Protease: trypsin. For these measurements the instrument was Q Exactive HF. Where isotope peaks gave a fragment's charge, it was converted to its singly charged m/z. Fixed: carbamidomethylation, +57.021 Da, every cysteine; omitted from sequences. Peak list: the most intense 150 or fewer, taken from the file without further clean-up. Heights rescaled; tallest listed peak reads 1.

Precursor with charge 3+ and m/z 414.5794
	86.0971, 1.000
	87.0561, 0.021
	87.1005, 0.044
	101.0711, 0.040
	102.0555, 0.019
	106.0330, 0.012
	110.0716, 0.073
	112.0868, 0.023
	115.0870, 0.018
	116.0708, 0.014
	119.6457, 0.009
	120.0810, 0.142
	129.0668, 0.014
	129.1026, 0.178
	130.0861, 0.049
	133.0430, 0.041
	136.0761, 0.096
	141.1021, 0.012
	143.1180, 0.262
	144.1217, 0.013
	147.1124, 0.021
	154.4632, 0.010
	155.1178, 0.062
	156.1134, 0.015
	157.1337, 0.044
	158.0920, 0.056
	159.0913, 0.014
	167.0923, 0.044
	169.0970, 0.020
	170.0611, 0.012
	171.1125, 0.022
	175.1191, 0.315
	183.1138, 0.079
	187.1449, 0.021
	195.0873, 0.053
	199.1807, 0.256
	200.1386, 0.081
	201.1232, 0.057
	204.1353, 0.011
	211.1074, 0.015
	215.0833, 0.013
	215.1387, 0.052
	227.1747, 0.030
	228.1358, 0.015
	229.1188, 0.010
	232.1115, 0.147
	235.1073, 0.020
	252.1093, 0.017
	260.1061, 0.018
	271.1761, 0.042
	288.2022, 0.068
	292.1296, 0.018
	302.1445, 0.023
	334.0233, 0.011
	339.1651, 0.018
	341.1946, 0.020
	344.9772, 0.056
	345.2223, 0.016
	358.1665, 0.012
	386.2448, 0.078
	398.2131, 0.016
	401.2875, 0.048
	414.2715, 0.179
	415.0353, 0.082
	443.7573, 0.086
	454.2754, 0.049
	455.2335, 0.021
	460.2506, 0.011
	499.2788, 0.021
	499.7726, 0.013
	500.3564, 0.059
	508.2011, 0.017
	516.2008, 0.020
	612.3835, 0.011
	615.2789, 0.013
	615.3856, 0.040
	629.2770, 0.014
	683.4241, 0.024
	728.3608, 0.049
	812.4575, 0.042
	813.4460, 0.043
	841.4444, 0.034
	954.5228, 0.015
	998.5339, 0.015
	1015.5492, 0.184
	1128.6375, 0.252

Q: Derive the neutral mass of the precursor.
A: The m/z less the proton mass (1.00728), all multiplied by 3, is 1240.716 Da.

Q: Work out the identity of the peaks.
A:
y1+ +R 175.1191
y2+ +L 288.2022
y3+ +I 401.2875
y4+ +V 500.3564
y5+ +D 615.3856
y6++ +R 386.2448
y7++ +D 443.7573
y8+ +E 1015.5492
y9+ +I 1128.6375
b2+ +II 227.1747
b7+ 841.4444
b8+ +I 954.5228
y1-NH3+ 158.0920
y2-NH3+ 271.1761
y8-NH3+ 998.5339
y8-H2O++ 499.2788
y8-NH3++ 499.7726
a2+ 199.1807
a7+ 813.4460
internal EDRD 516.2008
immonium L/I 86.0971
immonium E 102.0555
immonium R-NH3 112.0868
immonium L/I isotope 87.1005

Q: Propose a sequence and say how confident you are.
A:
- IIEDRDVILR (secure)

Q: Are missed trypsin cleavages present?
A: Yes, 1: after R5.